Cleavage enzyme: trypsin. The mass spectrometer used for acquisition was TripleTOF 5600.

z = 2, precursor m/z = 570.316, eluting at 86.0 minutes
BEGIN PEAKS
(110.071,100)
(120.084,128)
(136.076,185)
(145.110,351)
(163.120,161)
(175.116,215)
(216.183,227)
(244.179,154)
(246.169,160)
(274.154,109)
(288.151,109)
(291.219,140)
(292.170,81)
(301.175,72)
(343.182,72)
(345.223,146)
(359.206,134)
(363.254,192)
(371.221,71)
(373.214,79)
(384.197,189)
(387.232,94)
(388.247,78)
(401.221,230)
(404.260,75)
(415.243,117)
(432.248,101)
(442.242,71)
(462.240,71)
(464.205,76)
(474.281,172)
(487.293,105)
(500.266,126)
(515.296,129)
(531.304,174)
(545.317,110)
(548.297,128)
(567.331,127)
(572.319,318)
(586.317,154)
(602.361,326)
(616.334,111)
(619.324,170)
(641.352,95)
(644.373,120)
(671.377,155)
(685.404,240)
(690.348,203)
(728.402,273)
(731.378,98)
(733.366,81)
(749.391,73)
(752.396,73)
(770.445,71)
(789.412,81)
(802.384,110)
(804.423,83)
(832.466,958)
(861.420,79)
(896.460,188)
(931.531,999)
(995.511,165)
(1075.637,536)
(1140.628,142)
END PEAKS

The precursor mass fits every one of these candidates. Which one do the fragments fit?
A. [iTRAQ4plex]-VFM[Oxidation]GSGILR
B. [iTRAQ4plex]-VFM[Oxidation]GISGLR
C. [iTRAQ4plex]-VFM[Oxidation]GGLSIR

B, that is, [iTRAQ4plex]-VFM[Oxidation]GISGLR. b and y ions matched to peaks: 5 for A, 7 for B and 5 for C.

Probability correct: 99%
Peak labels: 175.116 is y1; 345.223 is y3; 432.248 is y4; 602.361 is y6; 749.391 is y7; 896.460 is y8; 244.179 is b1; 731.378 is y7-18; 832.466 is y8-64; 474.281 is b3-64; 531.304 is b4-64; 216.183 is a1; 363.254 is a2; 120.084 is imm F; 145.110 is whole tag